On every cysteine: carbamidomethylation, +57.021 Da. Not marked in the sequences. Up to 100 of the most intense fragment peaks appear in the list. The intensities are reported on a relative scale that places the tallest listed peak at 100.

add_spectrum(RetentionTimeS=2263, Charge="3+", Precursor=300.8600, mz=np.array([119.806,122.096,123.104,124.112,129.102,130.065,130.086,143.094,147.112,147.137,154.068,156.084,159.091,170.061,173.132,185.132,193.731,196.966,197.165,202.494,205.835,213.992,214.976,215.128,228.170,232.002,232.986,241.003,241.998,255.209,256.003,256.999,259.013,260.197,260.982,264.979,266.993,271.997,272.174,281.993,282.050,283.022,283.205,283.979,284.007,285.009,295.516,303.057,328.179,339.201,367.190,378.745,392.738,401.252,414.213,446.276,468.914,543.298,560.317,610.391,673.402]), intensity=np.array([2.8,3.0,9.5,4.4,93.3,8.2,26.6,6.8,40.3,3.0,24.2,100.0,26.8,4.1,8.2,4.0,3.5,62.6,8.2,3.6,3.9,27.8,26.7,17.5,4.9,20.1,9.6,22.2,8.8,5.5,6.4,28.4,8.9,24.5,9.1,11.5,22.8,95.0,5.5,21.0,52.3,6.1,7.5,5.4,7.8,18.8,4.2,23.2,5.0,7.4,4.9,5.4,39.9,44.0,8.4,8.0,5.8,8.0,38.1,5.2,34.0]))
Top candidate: VKINWLK
Certainty: 0.99
Other possibilities: n/a
Calculated monoisotopic mass: 899.5593 Da
Precursor error: -1.2 ppm
Explained intensity: 35%
Source protein: Ubiquitin carboxyl-terminal hydrolase 1 (USP1, O94782)
Protein's organism: Homo sapiens
Residues the ladder does not order: none
Marked peaks: 129.102: y1-H2O | 130.086: y1-NH3 | 147.112: y1 | 159.091: immonium W | 215.128: y3-NH3^2 | 228.170: b2 | 260.197: y2 | 392.738: y6-NH3^2 | 401.252: y6^2 | 414.213: INW internal | 446.276: y3 | 560.317: y4 | 673.402: y5

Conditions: The sample was prepared from Homo sapiens. The digest was prepared with trypsin. How were the ions fragmented? By HCD.